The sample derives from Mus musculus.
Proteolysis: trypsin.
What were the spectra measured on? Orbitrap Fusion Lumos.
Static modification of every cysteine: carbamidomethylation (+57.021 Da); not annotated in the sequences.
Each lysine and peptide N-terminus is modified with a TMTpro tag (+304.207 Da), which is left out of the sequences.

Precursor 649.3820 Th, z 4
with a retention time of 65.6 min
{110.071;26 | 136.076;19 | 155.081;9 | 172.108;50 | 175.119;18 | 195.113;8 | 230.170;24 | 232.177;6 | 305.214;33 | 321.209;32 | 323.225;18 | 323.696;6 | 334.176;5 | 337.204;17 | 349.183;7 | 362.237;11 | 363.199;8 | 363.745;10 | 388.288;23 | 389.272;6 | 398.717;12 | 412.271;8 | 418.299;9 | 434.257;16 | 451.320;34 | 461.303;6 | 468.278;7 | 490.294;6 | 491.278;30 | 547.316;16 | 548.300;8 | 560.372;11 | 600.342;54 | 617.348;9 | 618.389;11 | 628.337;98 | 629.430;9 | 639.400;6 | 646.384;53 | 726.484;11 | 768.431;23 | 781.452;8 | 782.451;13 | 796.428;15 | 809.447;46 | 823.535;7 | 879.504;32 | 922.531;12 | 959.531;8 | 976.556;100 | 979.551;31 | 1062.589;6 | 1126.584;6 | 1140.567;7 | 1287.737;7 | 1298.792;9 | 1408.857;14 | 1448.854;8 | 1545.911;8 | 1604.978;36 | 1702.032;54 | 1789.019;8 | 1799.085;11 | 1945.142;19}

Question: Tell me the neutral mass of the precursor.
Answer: In daltons, 2593.499, from (m/z − 1.00728) × 4.

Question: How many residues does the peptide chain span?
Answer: Residues: 19.

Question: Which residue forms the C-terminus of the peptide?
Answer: Arginine (R)

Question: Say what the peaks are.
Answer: 976.556 [y9], 628.337 [b3], 1702.032 [y13], 600.342 [a3], 1604.978 [y12], 305.214 [tag ion], 879.504 [y8], 491.278 [b2], 110.071 [H immonium], 768.431 [a5], 175.119 [y1], 434.257 [b1], 796.428 [b5], 1408.857 [y10], 782.451 [y7], 398.717 [b5 2+], 1799.085 [y14], 726.484 [int PPVK], 629.430 [int PVK], 959.531 [y9-NH3], 363.199 [b4 2+], 195.113 [int PP], 823.535 [int PPPVK]

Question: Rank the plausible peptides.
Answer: EGHPAPPPVKPPPSPVNIR
Est. probability: 99%
Close rivals: none found

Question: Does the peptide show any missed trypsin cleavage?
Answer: The peptide contains none.

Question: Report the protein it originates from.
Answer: WAS/WASL-interacting protein family member 2 (Wipf2, Q6PEV3), residues 222 to 240.

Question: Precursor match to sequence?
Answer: With a calculated m/z of 649.3820, the error comes to 0.0 ppm.

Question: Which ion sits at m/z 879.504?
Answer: m/z 879.504 is due to y8, that is, the last 8 residues (PPSPVNIR), charge 1+.